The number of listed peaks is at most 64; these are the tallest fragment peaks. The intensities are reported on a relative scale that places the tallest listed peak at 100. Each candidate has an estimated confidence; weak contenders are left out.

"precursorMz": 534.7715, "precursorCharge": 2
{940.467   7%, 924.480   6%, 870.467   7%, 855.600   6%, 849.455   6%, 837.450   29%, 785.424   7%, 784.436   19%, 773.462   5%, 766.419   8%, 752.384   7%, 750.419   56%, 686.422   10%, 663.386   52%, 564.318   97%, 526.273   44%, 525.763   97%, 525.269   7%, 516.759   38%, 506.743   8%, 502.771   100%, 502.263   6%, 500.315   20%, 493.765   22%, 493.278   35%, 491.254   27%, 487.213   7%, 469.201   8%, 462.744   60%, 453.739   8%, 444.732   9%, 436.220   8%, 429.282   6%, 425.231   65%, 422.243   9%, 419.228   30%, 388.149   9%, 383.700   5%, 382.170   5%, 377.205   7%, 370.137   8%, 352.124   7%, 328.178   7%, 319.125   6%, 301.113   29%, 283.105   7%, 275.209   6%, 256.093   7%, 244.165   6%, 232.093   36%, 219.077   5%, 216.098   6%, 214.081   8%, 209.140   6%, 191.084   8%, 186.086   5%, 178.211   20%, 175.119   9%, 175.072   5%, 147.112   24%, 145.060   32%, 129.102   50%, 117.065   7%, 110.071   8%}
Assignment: SGSSSVAAM[Oxidation]KK (99%)
Chemical formula: C42H77N13O17S; Intensity explained: 72%; Observed mass: 1067.528 Da; Residues whose order the peaks leave open: none
Identified fragments: 117.065: a2 | 129.102: y1-H2O | 145.060: b2 | 147.112: y1 | 175.072: internal-SS | 191.084: internal-AM[Oxidation]-CO | 214.081: b3-H2O | 219.077: internal-AM[Oxidation] | 232.093: b3 | 275.209: y2 | 301.113: b4-H2O | 319.125: b4 | 388.149: b5-H2O | 419.228: y8++ | 422.243: y3 | 429.282: y4-CH4SO | 453.739: y9-H2O++ | 462.744: y9++ | 487.213: b6-H2O | 491.254: y10++ | 493.278: y4 | 500.315: y5-CH4SO | 502.771: prec-CH4SO++ | 525.763: prec-H2O++ | 526.273: prec-H2O++ M+1 | 564.318: y5 | 663.386: y6 | 686.422: y7-CH4SO | 750.419: y7 | 773.462: y8-CH4SO | 837.450: y8 | 924.480: y9

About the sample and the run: The sample: run type: standard; material: synthetic tryptic peptide pool. Precursors were fragmented using HCD; instrument: Orbitrap Fusion ETD. No biological sample was used; the peptides were synthesised.